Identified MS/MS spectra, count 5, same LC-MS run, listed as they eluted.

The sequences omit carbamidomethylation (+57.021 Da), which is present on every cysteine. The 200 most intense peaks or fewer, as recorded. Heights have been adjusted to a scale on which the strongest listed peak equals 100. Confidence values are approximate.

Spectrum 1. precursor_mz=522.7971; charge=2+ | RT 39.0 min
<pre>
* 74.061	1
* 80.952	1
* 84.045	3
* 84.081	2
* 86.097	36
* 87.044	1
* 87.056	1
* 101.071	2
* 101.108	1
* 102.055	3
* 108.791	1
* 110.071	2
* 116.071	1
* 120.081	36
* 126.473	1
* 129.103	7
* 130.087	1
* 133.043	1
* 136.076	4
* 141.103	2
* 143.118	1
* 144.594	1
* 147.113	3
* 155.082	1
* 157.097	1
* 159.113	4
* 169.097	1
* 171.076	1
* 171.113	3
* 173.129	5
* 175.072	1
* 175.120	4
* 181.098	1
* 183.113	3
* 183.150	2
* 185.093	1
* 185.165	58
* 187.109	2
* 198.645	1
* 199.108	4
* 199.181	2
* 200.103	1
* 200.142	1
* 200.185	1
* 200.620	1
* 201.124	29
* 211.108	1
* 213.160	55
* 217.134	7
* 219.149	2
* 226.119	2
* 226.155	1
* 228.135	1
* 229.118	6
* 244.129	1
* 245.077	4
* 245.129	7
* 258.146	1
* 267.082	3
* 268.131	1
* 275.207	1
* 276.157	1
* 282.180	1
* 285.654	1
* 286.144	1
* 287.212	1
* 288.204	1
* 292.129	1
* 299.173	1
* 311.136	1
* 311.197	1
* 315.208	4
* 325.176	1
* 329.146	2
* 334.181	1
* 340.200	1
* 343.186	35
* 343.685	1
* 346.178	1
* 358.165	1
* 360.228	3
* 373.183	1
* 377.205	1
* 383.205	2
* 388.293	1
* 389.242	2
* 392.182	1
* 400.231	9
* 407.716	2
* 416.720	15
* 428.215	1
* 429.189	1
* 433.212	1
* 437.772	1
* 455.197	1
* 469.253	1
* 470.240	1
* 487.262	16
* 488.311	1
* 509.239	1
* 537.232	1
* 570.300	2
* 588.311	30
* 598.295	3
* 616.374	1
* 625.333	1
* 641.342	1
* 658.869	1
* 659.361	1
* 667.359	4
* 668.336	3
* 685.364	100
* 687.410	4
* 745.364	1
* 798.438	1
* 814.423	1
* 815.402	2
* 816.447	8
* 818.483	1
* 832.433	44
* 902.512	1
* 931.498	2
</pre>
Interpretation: LVFPTSPQR [99%]
Calculated mass: 1043.5764 Da | Bond coverage: 7 of 8
Peak assignments: 685.364: y6 | 185.165: a2 | 213.160: b2 | 832.433: y7 | 86.097: Imm-L/I | 120.081: Imm-F | 343.186: y6²⁺ | 588.311: y5 | 487.262: y4 | 416.720: y7²⁺ | 400.231: y3 | 217.134: int(FP-CO) | 245.129: int(FP) | 199.108: int(PT) | 175.120: y1 | 667.359: y6-H2O | 84.045: Imm-Q-NH3 | 360.228: b3 | 668.336: y6-NH3 | 171.113: int(PT-CO) | 570.300: y5-H2O | 383.205: y3-NH3 | 407.716: y7-H2O²⁺ | 931.498: y8 | 101.071: Imm-Q | 226.119: int(PQ) | 815.402: y7-NH3 | 346.178: int(FPT) | 181.098: int(PT-H2O) | 469.253: y4-H2O | 334.181: y6-H2O²⁺ | 814.423: y7-H2O | 74.061: Imm-T | 285.654: y5-H2O²⁺ | 343.685: y6²⁺+i | 433.212: int(FPTS) | 470.240: y4-NH3 | 185.093: int(SP) | 286.144: y5-NH3²⁺ | 157.097: int(SP-CO)

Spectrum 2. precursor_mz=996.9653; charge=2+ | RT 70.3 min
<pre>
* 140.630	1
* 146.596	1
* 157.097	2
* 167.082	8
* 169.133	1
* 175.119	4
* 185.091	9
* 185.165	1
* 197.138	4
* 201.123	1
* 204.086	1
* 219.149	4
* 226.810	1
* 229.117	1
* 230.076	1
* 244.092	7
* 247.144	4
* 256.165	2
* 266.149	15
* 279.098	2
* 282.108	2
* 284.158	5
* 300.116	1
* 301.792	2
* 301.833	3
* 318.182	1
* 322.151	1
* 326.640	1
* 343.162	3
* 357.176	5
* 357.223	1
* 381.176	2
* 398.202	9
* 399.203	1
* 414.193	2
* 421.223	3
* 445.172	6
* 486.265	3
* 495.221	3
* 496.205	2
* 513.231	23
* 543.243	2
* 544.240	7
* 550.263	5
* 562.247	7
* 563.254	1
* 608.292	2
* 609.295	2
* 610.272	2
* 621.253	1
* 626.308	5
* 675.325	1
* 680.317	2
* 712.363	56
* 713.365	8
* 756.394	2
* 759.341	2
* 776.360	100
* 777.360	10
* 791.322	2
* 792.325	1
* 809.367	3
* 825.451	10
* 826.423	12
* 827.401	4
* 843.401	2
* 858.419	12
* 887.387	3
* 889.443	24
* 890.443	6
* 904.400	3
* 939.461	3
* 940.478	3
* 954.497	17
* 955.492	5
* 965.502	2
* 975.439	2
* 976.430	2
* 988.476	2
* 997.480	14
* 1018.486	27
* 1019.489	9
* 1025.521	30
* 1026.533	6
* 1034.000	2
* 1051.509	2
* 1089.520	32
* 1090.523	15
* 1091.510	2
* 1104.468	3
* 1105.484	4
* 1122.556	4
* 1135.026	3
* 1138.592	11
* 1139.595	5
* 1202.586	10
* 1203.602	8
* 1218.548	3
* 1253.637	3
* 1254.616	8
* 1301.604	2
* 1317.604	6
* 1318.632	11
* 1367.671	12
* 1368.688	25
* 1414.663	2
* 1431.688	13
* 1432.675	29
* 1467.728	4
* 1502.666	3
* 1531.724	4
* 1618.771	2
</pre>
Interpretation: YDPSVNDLAEIPEEVM[Oxidation]R [99%]
Calculated mass: 1991.9146 Da | Bond coverage: 11 of 16
Peak assignments: 776.360: y6 | 712.363: y6-CH4SO | 1089.520: y9 | 1025.521: y9-CH4SO | 1018.486: y8 | 889.443: y7 | 513.231: int(PSVND) | 266.149: int(PSV-H2O) | 1090.523: y9+i | 1431.688: y12 | 1367.671: y12-CH4SO | 777.360: y6+i | 1202.586: y10 | 398.202: int(PSVN) | 1019.489: y8+i | 713.365: y6-CH4SO+i | 544.240: b5-H2O | 562.247: b5 | 890.443: y7+i | 445.172: b4-H2O | 1026.533: y9-CH4SO+i | 284.158: int(PSV) | 626.308: int(PSVNDL) | 550.263: y4 | 175.119: y1 | 421.223: y3 | 1253.637: y11-CH4SO | 486.265: y4-CH4SO | 904.400: b8 | 1104.468: b10 | 343.162: int(NDL) | 887.387: b8-NH3 | 759.341: y6-NH3 | 975.439: b9 | 1414.663: y12-NH3 | 791.322: b7 | 282.108: int(DPS-H2O) | 279.098: b2 | 322.151: y2 | 300.116: int(DPS) | 357.223: y3-CH4SO | 792.325: b7+i | 563.254: b5+i | 399.203: int(PSVN)+i

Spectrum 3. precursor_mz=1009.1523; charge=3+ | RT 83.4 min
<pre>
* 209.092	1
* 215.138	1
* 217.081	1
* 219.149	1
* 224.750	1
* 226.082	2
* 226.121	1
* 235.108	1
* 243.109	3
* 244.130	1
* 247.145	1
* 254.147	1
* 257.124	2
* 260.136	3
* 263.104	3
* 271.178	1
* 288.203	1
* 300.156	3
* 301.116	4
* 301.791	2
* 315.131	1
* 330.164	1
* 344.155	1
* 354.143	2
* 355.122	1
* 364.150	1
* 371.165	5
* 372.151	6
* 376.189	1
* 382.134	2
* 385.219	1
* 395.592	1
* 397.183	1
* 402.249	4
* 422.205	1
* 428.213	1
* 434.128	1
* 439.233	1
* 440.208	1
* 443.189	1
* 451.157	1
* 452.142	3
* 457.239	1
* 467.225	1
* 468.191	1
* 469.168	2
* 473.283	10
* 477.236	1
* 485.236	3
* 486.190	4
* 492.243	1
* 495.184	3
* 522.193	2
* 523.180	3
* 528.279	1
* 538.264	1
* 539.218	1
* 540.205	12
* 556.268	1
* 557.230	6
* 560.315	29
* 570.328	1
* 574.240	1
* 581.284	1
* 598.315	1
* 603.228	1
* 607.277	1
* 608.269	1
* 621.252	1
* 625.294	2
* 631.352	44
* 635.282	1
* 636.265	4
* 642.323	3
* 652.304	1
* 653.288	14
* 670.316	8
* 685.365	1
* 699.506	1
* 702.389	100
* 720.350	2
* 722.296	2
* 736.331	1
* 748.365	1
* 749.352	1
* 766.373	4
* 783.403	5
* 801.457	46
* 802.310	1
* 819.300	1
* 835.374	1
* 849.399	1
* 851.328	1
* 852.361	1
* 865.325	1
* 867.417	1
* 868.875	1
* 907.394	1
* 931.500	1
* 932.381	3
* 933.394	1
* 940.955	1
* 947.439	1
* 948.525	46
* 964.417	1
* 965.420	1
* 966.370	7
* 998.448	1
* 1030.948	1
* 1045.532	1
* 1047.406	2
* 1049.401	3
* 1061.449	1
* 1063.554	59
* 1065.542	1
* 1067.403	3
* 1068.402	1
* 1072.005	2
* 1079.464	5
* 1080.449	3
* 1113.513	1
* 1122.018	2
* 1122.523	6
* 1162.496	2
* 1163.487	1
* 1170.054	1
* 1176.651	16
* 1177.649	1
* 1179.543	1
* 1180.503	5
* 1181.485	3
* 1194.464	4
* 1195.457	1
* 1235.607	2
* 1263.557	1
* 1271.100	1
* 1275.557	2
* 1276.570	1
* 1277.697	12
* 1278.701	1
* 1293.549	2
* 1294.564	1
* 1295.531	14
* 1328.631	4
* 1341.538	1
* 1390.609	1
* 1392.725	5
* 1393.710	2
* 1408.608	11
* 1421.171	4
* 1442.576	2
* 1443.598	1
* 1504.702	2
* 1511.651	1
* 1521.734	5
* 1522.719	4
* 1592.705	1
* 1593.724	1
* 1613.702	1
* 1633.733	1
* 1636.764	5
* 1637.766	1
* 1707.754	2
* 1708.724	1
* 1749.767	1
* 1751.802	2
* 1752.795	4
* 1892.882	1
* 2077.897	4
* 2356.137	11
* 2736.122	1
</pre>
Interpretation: NAGQDAIITFDKDDEDTLDFVAASANIR [99%]
Calculated mass: 3024.4312 Da | Bond coverage: 21 of 27
Peak assignments: 702.389: y7 | 1063.554: y10 | 801.457: y8 | 948.525: y9 | 631.352: y6 | 560.315: y5 | 1176.651: y11 | 653.288: b7-NH3 | 540.205: b6-NH3 | 1277.697: y12 | 2356.137: y21 | 473.283: y4 | 670.316: b7 | 372.151: int(AGQD) | 557.230: b6 | 1392.725: y13 | 783.403: b8 | 1636.764: y15 | 371.165: b4 | 1521.734: y14 | 486.190: b5 | 301.116: int(GQD) | 2077.897: b19 | 766.373: b8-NH3 | 402.249: y3 | 1752.795: y16+i | 642.323: a7 | 300.156: int(DAI) | 243.109: b3 | 263.104: int(FD) | 469.168: b5-NH3 | 1751.802: y16 | 226.082: b3-NH3 | 354.143: b4-NH3 | 1122.018: y20²⁺ | 1504.702: b14 | 257.124: int(AGQ) | 539.218: b6-H2O | 468.191: b5-H2O | 1113.513: y20-NH3²⁺ | 215.138: int(IT) | 1170.054: y21-NH3²⁺ | 288.203: y2 | 244.130: int(DK) | 652.304: b7-H2O | 477.236: int(ITFD) | 385.219: y3-NH3 | 1030.948: b19-NH3²⁺ | 931.500: y9-NH3 | 1633.733: b15 | 330.164: int(DTL) | 315.131: int(QDA) | 685.365: y7-NH3 | 271.178: y2-NH3 | 217.081: int(DT) | 364.150: int(TFD) | 867.417: b9-NH3 | 219.149: int(FV-CO) | 492.243: int(TFDK) | 1045.532: y10-H2O | 235.108: int(FD-CO) | 376.189: int(LDF) | 428.213: int(QDAI) | 247.145: int(FV) | 344.155: int(ASAN) | 1278.701: y12+i | 1637.766: y15+i | 1177.649: y11+i

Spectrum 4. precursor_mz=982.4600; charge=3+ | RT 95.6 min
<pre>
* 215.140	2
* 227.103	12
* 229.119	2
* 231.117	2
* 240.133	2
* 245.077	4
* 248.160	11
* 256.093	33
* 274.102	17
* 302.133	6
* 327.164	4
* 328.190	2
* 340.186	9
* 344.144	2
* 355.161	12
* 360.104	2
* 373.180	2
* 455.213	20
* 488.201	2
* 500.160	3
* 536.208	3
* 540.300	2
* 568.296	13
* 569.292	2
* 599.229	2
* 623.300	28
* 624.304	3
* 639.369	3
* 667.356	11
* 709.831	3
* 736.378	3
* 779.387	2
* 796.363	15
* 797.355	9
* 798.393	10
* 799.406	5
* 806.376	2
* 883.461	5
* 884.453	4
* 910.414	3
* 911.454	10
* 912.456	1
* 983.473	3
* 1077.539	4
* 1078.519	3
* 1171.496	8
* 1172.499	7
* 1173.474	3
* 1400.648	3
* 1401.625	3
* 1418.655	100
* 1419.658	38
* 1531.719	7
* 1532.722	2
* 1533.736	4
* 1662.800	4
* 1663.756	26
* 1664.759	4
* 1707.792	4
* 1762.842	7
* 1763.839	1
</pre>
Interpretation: DASVDEPELDLVMIPEDGHFLPYDTK [90%]
Calculated mass: 2944.3688 Da | Bond coverage: 10 of 25
Peak assignments: 1418.655: y12 | 1419.658: y12+i | 256.093: b3-H2O | 623.300: y5 | 455.213: int(PELD) | 274.102: b3 | 568.296: int(PELDL) | 355.161: b4-H2O | 227.103: int(EP) | 248.160: y2 | 340.186: int(PEL) | 1531.719: y13 | 302.133: int(SVD) | 883.461: y7 | 1077.539: y9 | 1662.800: y14 | 1533.736: y13+2i | 245.077: int(DE) | 1401.625: y12-NH3 | 536.208: int(PEDGH) | 1400.648: y12-H2O | 624.304: y5+i | 736.378: y6 | 709.831: y12²⁺ | 599.229: b6-H2O | 1532.722: y13+i | 488.201: b5 | 229.119: int(LD) | 344.144: int(VDE) | 231.117: int(VM)

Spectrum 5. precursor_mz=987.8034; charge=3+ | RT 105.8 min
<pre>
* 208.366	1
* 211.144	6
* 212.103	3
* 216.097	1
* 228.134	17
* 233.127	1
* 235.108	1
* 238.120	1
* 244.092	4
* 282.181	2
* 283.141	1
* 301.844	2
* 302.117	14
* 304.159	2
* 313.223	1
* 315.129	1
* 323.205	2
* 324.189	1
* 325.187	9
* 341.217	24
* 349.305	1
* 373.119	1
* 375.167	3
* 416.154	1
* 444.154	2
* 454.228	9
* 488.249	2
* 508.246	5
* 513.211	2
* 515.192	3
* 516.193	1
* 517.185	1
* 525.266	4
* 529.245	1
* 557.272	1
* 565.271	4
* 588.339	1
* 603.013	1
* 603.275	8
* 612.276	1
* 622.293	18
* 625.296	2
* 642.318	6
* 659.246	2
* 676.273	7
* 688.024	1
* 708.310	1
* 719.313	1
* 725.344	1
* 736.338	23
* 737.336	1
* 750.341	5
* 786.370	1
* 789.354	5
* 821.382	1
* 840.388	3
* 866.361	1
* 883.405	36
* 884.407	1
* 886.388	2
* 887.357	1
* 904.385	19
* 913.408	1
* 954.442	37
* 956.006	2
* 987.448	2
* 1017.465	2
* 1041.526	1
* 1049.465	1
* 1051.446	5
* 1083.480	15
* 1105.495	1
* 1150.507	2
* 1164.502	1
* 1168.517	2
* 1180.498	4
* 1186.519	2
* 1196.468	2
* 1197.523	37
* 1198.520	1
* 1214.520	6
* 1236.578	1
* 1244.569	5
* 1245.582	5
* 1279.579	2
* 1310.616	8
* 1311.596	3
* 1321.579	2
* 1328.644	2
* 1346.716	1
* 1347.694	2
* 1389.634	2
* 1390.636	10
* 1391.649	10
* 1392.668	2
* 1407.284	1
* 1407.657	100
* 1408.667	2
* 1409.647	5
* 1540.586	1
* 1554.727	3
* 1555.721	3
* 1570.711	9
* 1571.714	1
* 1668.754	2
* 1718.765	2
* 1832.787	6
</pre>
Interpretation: NLLPGM[Oxidation]PNYLDFYPLNEAFNGGGFER [99%]
Calculated mass: 2960.3803 Da | Bond coverage: 17 of 25
Peak assignments: 1407.657: y13 | 1197.523: y11 | 954.442: y9 | 883.405: y8 | 341.217: b3 | 736.338: y7 | 622.293: y6 | 228.134: b2 | 1083.480: y10 | 302.117: int(PGM[Oxidation]) | 1391.649: b12 | 1390.636: y13-NH3 | 1570.711: y14 | 454.228: int(PLNE) | 325.187: int(PLN) | 603.275: int(PNYLD) | 1310.616: y12 | 676.273: int(PGM[Oxidation]PNY) | 211.144: int(LP) | 1832.787: y16 | 642.318: b6 | 1244.569: b11 | 1245.582: b11+i | 750.341: int(PNYLDF) | 508.246: y4 | 1180.498: y11-NH3 | 565.271: y5 | 244.092: int(NE) | 525.266: int(PLNEA) | 375.167: int(PNY) | 1554.727: b13 | 1555.721: b13+i | 212.103: int(PN) | 1408.667: y13+i | 625.296: b6-NH3 | 513.211: int(PGM[Oxidation]PN) | 304.159: y2 | 323.205: b3-H2O | 1389.634: y13-H2O | 488.249: int(PNYL) | 719.313: y7-NH3 | 315.129: int(NEA) | 313.223: a3 | 324.189: b3-NH3 | 283.141: y5²⁺ | 866.361: y8-NH3 | 1198.520: y11+i | 216.097: int(NE-CO) | 1571.714: y14+i | 884.407: y8+i | 737.336: y7+i

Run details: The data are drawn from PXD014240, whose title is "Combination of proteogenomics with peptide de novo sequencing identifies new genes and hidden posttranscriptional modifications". Material from Sordaria macrospora was analysed. Mycelium ground in liquid nitrogen, buffer extraction, ethanol precipitation, trypsin or GluC digestion; fractionated peptides on Ultimate 3000 nanoLC with Q Exactive HF, or unfractionated on Orbitrap Fusion Lumos for label-free quantification and PRM; PEAKS searches. Recorded for this sample: strain: R19027 (wild type); genotype: wild type; genome: PRJNA391581; material: mycelium; time: 7 days; medium: BMM liquid medium; method: trypsin digestion, pH 8. Proteolytic enzyme: trypsin.